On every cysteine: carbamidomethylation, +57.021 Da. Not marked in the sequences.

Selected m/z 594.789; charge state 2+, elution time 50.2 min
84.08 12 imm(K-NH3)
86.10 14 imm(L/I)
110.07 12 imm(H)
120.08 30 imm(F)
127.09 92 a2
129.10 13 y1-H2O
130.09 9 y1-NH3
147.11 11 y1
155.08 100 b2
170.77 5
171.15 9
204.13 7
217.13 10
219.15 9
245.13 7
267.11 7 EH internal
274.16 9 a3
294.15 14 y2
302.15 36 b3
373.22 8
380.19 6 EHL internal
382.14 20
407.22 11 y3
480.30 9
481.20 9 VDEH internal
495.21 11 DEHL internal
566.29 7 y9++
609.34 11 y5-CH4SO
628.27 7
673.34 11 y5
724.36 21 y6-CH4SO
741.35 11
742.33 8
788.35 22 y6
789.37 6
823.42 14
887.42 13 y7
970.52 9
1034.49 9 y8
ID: GPFVDEHLM(+15.99)K
Reliability: 99%
Modifications: oxidation on M9
Elemental formula: C53H81N13O16S
Monoisotopic mass: 1187.5645 Da
Explained intensity: 78%
Cleavages seen: 8 of 9
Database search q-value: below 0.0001
Source protein: Small ribosomal subunit protein uS19 (rpsS, Q04MN2)
Taxon: Streptococcus pneumoniae
Neutral mass: 1187.563 Da
Residues the ladder does not order: E6-H7

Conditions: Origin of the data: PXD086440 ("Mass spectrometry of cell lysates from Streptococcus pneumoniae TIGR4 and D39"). Species listed for the study: Streptococcus pneumoniae TIGR4 and Streptococcus pneumoniae D39. Recorded for this sample: strain: TIGR4; genotype: wild type; material: cell lysate; extract: size-exclusion fractions 4-5, >10 kDa, SDS-PAGE band. Digestion was done with trypsin. Instrument used: Q Exactive HF.